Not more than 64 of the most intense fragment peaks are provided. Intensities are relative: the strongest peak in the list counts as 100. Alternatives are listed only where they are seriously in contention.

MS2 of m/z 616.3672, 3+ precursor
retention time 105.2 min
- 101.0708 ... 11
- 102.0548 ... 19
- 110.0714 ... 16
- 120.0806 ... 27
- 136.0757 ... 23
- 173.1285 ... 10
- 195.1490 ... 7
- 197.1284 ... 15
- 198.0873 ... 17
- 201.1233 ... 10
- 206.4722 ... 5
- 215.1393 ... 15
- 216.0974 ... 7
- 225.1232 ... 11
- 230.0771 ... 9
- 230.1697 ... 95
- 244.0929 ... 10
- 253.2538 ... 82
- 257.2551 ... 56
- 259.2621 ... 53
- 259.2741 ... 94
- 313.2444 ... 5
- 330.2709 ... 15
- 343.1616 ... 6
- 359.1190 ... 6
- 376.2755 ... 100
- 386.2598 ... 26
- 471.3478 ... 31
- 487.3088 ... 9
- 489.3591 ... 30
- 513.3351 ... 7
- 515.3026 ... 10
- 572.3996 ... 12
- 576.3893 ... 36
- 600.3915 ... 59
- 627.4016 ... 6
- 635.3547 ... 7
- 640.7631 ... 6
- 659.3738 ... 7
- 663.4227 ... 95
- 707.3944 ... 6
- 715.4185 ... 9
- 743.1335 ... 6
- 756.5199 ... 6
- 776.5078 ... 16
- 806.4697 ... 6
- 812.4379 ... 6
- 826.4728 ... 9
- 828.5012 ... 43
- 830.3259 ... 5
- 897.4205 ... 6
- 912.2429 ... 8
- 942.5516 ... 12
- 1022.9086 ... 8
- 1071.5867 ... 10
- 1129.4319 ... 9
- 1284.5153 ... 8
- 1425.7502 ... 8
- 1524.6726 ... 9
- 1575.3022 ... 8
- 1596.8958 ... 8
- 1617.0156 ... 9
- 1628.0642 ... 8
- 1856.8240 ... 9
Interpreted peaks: 376.2755 y1 +K(tmt), 489.3591 y2 +I, 576.3893 y3 +S, 663.4227 y4 +S, 776.5078 y5 +L, 471.3478 b2 +LK(tmt), 600.3915 b3 +E, 828.5012 b5 +LD, 942.5516 b6 +N, 1071.5867 b7 +E, 572.3996 a3, 343.1616 internal LDN, 359.1190 internal DNE, 715.4185 internal K(tmt)ELD, 102.0548 imm. E, 230.1697 cleaved tag
Peptide: LK(tmt)ELDNELSSIK(tmt) - firm, 99%
Mods: a TMT 6/10/11-plex tag on K2 and a TMT 6/10/11-plex tag on K12
Molecular formula: C76[13C]8H145N17[15N]2O26
Intensity explained: 45%
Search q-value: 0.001
Observed mass: 1846.080 Da
Order taken from the database: L1-K2, L4-D5

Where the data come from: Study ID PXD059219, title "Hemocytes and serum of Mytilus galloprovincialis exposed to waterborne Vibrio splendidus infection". The sample derives from Mytilus galloprovincialis. Recorded for this sample: run type: fraction series; material: hemocytes; tmt mix: 5 control and 5 Vibrio splendidus infected pools; fraction: high pH fraction 4. Digest: trypsin. Source instrument: LTQ Orbitrap Elite.